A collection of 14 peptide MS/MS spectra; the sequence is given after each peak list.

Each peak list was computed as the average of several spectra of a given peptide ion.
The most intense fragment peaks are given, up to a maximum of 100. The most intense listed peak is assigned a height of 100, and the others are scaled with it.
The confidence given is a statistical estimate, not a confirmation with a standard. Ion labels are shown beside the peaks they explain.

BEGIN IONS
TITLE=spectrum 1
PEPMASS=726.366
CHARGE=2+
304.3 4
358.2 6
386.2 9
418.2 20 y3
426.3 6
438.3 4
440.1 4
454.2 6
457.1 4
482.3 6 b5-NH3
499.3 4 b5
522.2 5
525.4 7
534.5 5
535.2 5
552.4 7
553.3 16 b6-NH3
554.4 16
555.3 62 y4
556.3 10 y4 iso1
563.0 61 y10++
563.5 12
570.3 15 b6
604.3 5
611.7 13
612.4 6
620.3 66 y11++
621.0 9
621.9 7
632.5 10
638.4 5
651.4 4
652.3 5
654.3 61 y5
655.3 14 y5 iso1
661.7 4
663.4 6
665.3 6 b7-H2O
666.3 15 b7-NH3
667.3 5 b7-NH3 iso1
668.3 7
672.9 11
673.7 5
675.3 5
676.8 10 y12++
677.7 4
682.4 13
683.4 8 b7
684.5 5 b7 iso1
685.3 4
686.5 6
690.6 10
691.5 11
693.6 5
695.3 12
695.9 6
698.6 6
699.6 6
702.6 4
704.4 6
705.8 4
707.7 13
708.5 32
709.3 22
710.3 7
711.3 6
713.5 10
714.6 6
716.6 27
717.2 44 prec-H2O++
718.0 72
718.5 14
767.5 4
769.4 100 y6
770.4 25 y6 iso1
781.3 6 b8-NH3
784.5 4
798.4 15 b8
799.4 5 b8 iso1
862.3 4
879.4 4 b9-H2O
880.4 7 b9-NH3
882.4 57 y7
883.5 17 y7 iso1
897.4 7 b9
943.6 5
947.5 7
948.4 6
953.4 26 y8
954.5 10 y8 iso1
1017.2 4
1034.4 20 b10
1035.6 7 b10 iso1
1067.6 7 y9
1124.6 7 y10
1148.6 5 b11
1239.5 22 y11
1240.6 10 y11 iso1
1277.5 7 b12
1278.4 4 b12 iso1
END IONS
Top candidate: VIDGNAIDVHNER - 99%

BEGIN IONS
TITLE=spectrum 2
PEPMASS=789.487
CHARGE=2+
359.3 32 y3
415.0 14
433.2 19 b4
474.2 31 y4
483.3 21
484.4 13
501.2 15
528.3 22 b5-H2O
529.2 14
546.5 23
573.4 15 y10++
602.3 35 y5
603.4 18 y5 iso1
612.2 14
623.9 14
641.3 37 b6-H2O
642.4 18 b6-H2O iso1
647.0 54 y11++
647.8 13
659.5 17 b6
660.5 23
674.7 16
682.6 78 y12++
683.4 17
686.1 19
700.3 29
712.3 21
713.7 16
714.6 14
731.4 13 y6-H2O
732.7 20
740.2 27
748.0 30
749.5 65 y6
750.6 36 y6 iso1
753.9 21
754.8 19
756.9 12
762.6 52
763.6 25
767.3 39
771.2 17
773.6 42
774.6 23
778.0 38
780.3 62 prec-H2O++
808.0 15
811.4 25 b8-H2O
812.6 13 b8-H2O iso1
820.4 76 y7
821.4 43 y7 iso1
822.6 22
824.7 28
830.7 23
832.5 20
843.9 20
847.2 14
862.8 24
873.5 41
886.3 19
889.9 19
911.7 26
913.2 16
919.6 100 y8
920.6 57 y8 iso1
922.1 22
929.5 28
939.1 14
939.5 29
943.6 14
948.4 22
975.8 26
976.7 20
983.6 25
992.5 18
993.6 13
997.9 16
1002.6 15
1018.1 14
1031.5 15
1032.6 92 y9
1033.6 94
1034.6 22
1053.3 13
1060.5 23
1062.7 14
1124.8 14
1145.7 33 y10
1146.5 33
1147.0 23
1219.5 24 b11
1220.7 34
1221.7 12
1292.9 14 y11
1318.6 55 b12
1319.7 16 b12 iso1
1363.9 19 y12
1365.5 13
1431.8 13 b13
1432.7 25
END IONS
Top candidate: TLAFLLVAFKDVLK - 99%

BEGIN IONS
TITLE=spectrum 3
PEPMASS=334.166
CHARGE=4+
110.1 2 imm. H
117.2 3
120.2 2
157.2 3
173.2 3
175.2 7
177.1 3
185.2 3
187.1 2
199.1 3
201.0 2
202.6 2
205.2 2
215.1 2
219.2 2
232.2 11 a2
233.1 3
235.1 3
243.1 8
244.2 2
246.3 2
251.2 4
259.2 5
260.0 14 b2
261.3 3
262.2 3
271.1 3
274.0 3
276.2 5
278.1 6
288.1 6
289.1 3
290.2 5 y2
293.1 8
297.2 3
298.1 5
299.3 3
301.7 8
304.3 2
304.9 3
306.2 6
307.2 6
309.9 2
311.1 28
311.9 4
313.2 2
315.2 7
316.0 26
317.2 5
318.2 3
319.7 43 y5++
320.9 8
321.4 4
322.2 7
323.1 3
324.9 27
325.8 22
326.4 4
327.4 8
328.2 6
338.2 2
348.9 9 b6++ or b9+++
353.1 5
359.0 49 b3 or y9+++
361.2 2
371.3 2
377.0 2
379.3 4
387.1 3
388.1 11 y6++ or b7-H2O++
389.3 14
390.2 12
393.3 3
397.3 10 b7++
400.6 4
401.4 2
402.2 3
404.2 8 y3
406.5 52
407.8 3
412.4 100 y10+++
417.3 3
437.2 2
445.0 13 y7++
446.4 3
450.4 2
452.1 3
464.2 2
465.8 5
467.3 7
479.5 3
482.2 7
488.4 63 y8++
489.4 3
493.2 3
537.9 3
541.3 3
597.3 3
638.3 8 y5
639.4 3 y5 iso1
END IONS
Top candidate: VC(+57.02)VSLHPHNDR - 99%

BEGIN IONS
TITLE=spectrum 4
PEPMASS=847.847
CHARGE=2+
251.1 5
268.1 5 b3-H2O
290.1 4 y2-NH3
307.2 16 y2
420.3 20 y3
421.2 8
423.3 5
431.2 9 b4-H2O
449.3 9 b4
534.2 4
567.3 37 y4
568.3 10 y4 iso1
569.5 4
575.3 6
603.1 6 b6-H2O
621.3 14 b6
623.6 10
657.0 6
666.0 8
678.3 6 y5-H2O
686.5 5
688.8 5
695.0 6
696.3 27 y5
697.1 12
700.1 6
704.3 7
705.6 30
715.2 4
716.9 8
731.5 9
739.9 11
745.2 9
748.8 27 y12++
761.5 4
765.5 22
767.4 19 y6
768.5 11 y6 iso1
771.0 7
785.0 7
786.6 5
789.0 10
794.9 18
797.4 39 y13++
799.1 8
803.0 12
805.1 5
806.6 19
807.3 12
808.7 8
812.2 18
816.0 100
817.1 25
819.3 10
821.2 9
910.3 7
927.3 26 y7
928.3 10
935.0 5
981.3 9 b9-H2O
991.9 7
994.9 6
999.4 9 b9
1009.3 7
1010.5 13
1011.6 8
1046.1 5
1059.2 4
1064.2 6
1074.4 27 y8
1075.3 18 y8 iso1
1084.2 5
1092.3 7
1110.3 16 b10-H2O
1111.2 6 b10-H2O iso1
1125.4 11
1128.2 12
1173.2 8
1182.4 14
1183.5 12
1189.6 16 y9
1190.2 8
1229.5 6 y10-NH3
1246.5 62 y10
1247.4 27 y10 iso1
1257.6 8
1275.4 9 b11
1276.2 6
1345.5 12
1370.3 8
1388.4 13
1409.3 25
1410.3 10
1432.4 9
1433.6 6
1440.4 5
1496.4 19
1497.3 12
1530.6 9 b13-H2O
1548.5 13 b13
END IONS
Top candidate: TPSYGDM(+15.99)C(+57.02)AEFLC(+57.02)K - 99%

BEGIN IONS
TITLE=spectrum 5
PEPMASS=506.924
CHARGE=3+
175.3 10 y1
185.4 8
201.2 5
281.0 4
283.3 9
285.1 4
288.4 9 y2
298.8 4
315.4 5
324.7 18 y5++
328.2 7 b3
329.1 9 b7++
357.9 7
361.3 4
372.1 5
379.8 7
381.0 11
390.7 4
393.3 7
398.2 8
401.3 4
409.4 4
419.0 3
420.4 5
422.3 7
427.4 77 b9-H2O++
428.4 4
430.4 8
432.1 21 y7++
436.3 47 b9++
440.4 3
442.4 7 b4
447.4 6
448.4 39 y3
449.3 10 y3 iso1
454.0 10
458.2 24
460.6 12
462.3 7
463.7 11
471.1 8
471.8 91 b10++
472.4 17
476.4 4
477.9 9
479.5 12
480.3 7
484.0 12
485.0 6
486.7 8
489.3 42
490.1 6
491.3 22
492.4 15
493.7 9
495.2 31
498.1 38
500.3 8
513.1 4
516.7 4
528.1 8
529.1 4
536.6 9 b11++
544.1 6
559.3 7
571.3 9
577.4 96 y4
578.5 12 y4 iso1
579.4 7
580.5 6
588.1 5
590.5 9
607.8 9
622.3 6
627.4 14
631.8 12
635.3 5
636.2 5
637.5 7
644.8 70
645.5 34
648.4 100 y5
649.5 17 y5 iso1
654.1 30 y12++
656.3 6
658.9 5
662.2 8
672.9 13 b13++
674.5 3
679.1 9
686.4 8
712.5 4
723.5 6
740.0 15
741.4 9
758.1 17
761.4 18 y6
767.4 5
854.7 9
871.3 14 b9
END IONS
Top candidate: VIDNSGATLAEC(+57.02)IR - 99%

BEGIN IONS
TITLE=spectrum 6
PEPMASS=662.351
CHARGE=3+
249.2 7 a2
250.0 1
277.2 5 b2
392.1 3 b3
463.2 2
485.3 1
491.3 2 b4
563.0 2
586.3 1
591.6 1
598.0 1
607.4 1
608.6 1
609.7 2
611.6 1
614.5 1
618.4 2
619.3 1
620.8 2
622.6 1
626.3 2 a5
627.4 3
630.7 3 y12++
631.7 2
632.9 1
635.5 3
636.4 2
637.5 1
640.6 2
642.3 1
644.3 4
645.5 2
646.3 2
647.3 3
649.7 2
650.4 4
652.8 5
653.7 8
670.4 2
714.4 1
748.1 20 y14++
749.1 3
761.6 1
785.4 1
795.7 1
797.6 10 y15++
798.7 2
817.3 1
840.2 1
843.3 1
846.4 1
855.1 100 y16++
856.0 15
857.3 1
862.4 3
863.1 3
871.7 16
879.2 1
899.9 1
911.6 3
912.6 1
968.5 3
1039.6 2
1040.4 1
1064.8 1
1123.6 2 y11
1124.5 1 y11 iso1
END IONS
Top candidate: YIDVYAHPIGADPVLVDK - 99%

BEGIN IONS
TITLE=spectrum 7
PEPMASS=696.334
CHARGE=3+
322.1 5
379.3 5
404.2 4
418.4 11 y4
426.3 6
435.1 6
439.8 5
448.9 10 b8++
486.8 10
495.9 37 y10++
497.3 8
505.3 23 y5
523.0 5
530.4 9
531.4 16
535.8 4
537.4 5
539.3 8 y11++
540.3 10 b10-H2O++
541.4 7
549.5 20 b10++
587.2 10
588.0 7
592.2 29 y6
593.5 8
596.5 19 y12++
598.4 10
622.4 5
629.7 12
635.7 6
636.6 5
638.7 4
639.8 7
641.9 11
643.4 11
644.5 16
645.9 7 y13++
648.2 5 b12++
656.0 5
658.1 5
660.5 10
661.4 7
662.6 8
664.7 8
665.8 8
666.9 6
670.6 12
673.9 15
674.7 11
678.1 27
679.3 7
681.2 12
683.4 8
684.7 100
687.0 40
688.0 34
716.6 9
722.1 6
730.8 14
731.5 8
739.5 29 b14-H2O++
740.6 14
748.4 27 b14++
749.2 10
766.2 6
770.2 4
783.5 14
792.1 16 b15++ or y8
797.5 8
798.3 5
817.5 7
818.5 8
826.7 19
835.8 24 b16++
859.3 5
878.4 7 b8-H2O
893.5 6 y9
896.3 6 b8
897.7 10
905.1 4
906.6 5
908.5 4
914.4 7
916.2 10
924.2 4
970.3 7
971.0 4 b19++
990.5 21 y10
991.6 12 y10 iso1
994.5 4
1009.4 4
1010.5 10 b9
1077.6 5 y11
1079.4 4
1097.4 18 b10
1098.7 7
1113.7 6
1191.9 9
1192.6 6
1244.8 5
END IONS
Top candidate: THSLDENVNSPTSISSPSSK - 99%

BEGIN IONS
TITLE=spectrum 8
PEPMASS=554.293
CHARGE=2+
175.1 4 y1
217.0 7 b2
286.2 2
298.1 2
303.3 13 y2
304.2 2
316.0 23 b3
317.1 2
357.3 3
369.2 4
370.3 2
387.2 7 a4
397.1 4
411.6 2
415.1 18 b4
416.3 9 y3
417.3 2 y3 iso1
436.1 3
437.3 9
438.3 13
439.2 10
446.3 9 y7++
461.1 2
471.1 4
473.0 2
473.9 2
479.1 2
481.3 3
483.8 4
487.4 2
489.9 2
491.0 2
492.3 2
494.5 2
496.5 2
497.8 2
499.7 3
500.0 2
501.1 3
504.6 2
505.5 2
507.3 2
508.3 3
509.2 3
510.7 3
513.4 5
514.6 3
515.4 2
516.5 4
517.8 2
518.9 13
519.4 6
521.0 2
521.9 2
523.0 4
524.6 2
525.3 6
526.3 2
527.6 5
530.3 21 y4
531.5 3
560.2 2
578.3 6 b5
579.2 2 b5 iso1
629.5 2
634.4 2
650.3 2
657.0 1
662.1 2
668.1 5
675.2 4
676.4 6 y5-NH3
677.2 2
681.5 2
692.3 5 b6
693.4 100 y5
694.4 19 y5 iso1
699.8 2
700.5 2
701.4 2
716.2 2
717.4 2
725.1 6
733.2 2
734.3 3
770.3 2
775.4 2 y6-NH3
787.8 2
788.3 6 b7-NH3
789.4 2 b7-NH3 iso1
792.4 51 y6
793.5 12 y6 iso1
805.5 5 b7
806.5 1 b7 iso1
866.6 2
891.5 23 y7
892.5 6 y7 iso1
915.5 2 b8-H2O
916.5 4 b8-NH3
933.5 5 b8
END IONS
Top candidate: TDVVYNLQR - 99%

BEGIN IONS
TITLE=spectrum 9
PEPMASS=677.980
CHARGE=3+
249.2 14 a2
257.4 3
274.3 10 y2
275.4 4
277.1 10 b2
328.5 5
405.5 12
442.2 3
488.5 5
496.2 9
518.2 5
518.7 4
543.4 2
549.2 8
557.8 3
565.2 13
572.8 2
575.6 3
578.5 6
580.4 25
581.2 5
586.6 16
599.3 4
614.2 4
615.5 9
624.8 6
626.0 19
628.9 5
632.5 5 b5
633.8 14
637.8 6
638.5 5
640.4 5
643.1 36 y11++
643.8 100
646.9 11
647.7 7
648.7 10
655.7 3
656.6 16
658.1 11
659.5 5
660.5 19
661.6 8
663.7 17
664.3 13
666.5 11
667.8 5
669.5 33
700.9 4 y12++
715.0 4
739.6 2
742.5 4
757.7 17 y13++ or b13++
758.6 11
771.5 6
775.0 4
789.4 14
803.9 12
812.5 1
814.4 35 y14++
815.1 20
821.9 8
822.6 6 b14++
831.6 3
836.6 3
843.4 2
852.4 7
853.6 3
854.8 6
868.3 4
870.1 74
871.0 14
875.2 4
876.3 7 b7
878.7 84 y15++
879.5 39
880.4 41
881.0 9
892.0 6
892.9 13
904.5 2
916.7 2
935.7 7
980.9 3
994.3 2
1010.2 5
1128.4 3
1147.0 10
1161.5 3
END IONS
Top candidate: YIQINDESSEPTHEDVR - 99%

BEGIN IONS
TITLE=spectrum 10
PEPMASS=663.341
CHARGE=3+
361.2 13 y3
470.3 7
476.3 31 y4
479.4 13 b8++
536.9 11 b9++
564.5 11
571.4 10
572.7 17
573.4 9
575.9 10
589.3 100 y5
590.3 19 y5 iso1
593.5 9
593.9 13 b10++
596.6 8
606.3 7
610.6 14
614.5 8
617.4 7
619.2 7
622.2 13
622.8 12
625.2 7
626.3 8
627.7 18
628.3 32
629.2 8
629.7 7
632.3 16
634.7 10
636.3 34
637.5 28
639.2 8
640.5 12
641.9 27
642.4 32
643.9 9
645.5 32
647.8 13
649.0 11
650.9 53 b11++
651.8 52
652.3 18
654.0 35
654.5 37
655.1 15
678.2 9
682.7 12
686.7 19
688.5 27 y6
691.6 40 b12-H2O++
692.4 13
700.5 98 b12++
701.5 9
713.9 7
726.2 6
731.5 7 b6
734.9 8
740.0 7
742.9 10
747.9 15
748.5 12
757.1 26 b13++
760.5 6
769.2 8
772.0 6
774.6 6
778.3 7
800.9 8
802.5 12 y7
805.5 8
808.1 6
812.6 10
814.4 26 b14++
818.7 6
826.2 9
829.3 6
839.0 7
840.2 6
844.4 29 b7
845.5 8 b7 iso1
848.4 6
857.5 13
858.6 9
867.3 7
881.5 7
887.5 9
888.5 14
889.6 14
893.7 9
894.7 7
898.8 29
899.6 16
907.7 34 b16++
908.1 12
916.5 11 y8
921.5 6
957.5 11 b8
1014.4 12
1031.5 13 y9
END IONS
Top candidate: THLYDTILDNNVLDSVR - 99%

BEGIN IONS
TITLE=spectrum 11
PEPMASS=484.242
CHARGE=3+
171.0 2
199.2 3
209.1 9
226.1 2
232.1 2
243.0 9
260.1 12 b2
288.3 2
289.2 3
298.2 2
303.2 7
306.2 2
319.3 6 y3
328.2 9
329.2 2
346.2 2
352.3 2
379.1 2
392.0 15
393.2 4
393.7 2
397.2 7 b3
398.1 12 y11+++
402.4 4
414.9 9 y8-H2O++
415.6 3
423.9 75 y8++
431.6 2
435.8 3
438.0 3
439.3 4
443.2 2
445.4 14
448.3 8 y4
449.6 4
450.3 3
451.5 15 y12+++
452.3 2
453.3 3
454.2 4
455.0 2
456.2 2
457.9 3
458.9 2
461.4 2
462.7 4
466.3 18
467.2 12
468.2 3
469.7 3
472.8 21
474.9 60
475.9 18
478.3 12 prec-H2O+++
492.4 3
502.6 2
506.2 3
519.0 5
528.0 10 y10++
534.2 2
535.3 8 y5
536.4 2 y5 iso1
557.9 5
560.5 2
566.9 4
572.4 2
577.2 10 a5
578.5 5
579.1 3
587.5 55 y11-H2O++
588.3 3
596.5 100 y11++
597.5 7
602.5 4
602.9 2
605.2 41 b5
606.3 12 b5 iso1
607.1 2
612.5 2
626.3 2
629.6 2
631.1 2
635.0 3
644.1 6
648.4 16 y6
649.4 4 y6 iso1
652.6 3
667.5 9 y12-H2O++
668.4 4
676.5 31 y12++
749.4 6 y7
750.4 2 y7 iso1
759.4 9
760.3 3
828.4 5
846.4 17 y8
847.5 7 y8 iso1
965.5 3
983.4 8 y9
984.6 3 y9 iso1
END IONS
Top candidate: VC(+57.02)HAHPTLSEATK - 99%

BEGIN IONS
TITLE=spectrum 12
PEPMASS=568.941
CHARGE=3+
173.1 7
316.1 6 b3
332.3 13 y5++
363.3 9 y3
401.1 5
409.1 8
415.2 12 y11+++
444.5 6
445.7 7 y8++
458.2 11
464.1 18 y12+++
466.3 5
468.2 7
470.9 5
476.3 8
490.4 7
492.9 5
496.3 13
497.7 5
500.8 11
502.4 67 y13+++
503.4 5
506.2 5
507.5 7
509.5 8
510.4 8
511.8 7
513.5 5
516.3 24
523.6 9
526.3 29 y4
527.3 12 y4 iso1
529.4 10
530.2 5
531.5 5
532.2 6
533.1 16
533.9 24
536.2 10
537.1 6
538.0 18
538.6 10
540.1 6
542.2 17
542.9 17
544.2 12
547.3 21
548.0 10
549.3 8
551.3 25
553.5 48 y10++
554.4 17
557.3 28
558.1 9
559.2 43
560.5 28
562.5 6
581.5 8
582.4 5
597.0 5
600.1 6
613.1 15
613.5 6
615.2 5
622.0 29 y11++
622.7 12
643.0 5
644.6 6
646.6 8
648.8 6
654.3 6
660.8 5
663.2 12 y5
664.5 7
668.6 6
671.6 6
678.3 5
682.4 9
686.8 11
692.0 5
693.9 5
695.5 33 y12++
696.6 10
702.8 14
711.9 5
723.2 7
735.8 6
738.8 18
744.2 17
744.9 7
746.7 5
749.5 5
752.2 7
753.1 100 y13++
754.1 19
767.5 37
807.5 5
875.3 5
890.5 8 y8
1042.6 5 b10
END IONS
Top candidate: TVDFHSQGGIHYSTR - 99%

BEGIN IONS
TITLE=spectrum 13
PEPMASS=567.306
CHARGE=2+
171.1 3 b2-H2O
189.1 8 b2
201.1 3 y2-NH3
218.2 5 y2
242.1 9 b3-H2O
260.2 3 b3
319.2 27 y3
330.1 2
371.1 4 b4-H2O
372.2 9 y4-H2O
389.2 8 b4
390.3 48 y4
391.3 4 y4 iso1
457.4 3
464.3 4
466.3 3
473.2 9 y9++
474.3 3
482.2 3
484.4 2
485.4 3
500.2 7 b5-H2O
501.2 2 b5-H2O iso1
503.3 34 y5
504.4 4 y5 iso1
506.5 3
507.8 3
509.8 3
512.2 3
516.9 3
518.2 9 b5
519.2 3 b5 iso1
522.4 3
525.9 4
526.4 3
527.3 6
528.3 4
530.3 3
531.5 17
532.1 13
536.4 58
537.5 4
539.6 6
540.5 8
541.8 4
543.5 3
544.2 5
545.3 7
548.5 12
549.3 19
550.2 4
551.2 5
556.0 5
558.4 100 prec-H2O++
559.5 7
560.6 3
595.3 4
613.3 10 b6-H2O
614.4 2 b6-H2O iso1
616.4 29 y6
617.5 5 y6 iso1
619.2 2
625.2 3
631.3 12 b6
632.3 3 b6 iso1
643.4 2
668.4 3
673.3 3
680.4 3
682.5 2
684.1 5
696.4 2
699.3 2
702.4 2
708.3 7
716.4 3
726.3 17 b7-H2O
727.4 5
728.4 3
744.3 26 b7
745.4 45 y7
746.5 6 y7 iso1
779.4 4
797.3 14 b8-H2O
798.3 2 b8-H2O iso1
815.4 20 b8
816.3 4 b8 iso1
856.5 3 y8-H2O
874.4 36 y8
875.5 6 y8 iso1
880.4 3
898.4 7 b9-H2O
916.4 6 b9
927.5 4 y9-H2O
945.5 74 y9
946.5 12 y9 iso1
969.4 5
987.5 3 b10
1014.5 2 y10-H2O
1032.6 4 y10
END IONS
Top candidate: TSAEELLATAK - 99%

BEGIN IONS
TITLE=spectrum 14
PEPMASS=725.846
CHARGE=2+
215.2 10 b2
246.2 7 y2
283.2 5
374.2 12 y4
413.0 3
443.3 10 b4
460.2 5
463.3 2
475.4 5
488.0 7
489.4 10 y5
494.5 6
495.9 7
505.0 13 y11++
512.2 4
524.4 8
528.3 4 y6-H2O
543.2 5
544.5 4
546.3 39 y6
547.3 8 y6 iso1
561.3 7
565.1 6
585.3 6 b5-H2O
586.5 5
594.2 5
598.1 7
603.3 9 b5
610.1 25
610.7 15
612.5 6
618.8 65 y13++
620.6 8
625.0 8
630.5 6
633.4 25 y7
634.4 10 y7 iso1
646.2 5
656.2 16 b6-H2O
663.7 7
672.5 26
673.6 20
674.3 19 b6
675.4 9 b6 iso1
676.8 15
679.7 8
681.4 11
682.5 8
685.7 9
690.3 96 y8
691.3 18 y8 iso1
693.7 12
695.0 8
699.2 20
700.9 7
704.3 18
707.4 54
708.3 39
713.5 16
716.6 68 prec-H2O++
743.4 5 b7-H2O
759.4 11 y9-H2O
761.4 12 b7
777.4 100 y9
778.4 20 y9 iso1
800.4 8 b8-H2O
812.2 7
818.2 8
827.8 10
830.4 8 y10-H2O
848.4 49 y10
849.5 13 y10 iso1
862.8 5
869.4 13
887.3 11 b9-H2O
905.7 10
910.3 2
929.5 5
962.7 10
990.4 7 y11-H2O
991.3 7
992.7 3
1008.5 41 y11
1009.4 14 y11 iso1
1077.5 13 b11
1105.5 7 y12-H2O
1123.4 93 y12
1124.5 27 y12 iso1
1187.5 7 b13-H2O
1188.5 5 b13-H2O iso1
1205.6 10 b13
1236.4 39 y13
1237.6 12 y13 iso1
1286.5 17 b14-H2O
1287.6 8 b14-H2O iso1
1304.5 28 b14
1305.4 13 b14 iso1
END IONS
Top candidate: TLIDC(+57.02)ASGSGDGAVK - 99%

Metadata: In terms of species, the sample is from Schizosaccharomyces pombe. Precursors were fragmented using CID. Expect fragment mass errors of up to 0.5 m/z.